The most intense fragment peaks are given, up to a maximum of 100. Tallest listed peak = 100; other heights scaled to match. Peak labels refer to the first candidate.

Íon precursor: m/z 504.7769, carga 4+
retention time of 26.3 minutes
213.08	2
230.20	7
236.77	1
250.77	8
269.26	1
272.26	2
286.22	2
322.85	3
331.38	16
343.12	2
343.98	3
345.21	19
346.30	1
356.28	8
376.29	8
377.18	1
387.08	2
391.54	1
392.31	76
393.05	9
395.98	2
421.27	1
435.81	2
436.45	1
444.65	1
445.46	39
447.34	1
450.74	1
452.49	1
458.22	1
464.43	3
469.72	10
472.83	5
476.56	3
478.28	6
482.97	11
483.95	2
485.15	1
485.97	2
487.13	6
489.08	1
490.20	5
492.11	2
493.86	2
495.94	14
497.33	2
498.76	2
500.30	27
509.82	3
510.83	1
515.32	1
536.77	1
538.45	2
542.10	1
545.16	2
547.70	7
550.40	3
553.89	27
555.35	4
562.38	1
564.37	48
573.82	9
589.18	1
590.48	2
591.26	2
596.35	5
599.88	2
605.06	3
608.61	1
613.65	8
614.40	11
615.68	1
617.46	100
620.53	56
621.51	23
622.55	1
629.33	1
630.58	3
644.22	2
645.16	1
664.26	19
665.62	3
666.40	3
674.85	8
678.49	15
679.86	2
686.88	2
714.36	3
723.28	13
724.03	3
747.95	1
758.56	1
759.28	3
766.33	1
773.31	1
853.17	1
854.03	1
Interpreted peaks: 376.29 is y1+; 331.38 is y3++; 445.46 is y5++; 573.82 is y8++; 617.46 is y9++; 674.85 is y10++; 723.28 is y11++; 482.97 is y11+++; 250.77 is b2++; 392.31 is b5++; 464.43 is b7++; 564.37 is b9++; 678.49 is b11++; 377.18 is y1+ isotope
Ranked matches:
1. (tmt)-NRAPDSGAEVEREK(tmt) (99%)
Mods: a TMT 6/10/11-plex tag on the N-terminus and a TMT 6/10/11-plex tag on K14
Monoisotopic mass: 2015.0802 Da
Explained intensity: 48%
Cleavages seen: 9 of 13
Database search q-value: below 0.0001
From protein: Microtubule-associated protein 1A (Map1a, Q9QYR6)
Residues: 606-619
Species: Mus musculus
Measured neutral mass: 2015.078 Da

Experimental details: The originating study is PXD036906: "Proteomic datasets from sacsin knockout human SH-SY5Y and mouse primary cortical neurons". Sample origin: Mus musculus. Lysates acetone precipitated, reduced, alkylated, trypsin digested, TMT labelled and mixed, high pH reversed-phase fractionated into 24 concatenated fractions; nanoLC C18 on Orbitrap Fusion Lumos in SPS-MS3 mode. Enzymatic digestion was performed using trypsin. Fragmentation was carried out by CID. Fragment tolerance: 0.5 m/z.